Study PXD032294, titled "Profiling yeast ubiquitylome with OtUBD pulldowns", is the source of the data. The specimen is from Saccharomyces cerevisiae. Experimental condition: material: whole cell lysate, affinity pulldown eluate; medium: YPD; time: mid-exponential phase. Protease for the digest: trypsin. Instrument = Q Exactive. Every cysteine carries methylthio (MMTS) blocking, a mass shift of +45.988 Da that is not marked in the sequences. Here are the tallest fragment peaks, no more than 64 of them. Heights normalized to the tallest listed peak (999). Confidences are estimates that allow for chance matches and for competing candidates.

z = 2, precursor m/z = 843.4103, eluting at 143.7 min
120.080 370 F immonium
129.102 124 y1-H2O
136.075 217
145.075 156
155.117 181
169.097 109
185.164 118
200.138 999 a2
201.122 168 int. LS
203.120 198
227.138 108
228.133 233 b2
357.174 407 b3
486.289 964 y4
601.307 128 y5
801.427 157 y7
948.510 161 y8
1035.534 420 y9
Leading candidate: NIEFM[Oxidation]SFLSDPIEK (99%)
Mods: oxidation on M5 | Monoisotopic mass: 1684.8018 Da | Mass error: +2.5 ppm | Matched intensity: 79% | Bond coverage: 7 of 13 | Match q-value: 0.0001 | Protein match: 3',5'-cyclic-nucleotide phosphodiesterase 2 (PDE2, P06776) | Protein's organism: Saccharomyces cerevisiae | Precursor neutral mass: 1684.806 Da